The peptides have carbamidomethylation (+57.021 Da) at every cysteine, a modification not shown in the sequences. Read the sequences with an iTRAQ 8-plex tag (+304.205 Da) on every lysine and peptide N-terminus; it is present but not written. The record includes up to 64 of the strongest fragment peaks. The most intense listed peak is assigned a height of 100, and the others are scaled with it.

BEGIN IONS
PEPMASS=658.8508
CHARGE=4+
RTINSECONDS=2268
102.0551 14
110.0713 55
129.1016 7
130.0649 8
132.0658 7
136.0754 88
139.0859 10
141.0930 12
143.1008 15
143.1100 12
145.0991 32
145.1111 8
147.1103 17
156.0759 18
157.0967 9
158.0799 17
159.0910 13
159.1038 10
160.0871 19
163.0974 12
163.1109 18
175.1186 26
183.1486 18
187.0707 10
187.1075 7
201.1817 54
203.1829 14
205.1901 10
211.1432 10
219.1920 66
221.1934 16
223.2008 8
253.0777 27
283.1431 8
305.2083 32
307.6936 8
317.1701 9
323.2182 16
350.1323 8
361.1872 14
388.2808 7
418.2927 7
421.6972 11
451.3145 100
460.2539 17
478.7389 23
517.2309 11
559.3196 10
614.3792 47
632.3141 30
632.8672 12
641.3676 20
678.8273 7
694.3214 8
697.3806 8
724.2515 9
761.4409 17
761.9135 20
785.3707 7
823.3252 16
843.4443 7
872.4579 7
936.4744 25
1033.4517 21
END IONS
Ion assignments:
y1	451.3145
imm Y	136.0754
y2	614.3792
intact tag	305.2083
b3	632.3141
b11^2+	936.4744
b8^2+	761.9135
y3	761.4409
imm E	102.0551
b6^2+	632.8672
internal EYG	350.1323
b7^2+	697.3806
y2^2+	307.6936
b9^2+	843.4443
Peptide: PDDISKEEYGEFYK
Chance of being right: 99%
Close rivals: none
Formula: C99[13C]21H182N25[15N]3O37 | Theoretical neutral mass: 2631.3836 Da | Precursor mass error: -3.6 ppm | Explained intensity: 35% | Bonds covered: 8 of 13 | Measured neutral mass: 2631.374 Da | Order taken from the database: P1-D3, I4-K6, G10-E11

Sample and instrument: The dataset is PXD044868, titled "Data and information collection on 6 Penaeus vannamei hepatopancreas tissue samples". Material from Penaeus vannamei was analysed. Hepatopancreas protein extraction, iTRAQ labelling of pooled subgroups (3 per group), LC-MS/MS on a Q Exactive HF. Recorded for this sample: material: hepatopancreas; treatment: white spot syndrome virus infection; time: 12 h post infection. The enzyme used for digestion was trypsin. Recorded on Q Exactive HF.